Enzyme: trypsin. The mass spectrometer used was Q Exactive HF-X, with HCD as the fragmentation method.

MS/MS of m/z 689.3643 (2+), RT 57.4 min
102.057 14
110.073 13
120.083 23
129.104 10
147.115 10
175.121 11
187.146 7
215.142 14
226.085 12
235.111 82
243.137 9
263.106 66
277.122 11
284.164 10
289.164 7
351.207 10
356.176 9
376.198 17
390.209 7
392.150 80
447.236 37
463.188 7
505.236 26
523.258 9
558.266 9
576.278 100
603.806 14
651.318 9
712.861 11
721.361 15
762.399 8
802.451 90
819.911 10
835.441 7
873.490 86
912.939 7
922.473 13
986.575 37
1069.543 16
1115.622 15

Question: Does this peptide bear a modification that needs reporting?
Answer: Negative.

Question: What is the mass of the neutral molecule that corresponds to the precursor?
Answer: Taking the proton mass 1.00728 off the m/z and then multiplying by 2 gives 1376.714 Da.

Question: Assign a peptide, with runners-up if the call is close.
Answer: DFELALIEASNR
Estimated confidence: 0.99

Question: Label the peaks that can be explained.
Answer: 102.057 immonium E | 120.083 immonium F | 175.121 y1 | 215.142 internal EL-CO | 235.111 a2 | 243.137 internal EL | 263.106 b2 | 277.122 internal FE | 289.164 y2 | 376.198 y3 | 390.209 internal FEL | 392.150 b3 | 447.236 y4 | 505.236 b4 | 558.266 b5-H2O | 576.278 y5 | 802.451 y7 | 873.490 y8 | 986.575 y9 | 1115.622 y10

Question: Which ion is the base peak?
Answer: You are looking at y5 at m/z 576.278, which corresponds to the last 5 residues (EASNR), charge 1+.